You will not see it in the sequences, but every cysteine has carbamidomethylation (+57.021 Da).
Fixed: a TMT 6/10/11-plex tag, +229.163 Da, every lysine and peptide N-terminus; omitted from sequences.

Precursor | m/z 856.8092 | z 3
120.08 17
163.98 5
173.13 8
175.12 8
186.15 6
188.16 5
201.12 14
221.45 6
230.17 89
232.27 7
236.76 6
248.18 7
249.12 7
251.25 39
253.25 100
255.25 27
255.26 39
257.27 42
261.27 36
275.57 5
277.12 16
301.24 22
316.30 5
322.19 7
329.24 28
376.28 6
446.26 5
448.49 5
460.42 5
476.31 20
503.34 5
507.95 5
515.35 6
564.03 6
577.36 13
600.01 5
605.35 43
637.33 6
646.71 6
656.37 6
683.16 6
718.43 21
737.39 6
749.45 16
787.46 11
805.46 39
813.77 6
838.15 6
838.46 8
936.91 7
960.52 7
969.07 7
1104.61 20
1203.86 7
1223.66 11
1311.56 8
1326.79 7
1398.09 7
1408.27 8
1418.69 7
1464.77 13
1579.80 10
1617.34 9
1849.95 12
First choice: VFEISLADLQNDEVSFRK
Certainty: near certain
Modifications: only the fixed ones
Chemical formula: C110[13C]8H188N26[15N]2O35
Matched intensity: 38%
Bond coverage: 8 of 17
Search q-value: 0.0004
Organism: Mytilus galloprovincialis
Observed mass: 2567.406 Da
Residues the ladder does not order: L6-D8, L9-Q10, N11-R17
Peaks accounted for:
120.08 17 imm. F
163.98 5 ?
173.13 8 ?
175.12 8 ?
186.15 6 ?
188.16 5 ?
201.12 14 ?
221.45 6 ?
230.17 89 intact tag
232.27 7 ?
236.76 6 ?
248.18 7 ?
249.12 7 ?
251.25 39 ?
253.25 100 ?
255.25 27 ?
255.26 39 ?
257.27 42 ?
261.27 36 ?
275.57 5 ?
277.12 16 ?
301.24 22 a(1)
316.30 5 ?
322.19 7 ?
329.24 28 b(1)
376.28 6 y(1)
446.26 5 ?
448.49 5 ?
460.42 5 ?
476.31 20 b(2)
503.34 5 ?
507.95 5 ?
515.35 6 y(2)-NH3
564.03 6 ?
577.36 13 a(3)
600.01 5 ?
605.35 43 b(3)
637.33 6 ?
646.71 6 ?
656.37 6 ?
683.16 6 ?
718.43 21 b(4)
737.39 6 ?
749.45 16 y(4)-NH3
787.46 11 b(5)-H2O
805.46 39 b(5)
813.77 6 ?
838.15 6 ?
838.46 8 ?
936.91 7 ?
960.52 7 ?
969.07 7 ?
1104.61 20 b(8)
1203.86 7 ?
1223.66 11 y(8)
1311.56 8 ?
1326.79 7 ?
1398.09 7 ?
1408.27 8 ?
1418.69 7 ?
1464.77 13 ?
1579.80 10 ?
1617.34 9 ?
1849.95 12 ?

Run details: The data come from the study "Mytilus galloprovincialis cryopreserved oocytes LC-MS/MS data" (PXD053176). The biological material was derived from Mytilus galloprovincialis. Recorded for this sample: material: oocytes; multiplexed conditions: seawater control, DMSO 1.5 M, ethylene glycol 1.5 M, each cryoprotectant with flash freezing or monitored slow freezing; fraction: 6. The proteins were cleaved with trypsin. The instrument used was LTQ Orbitrap Elite.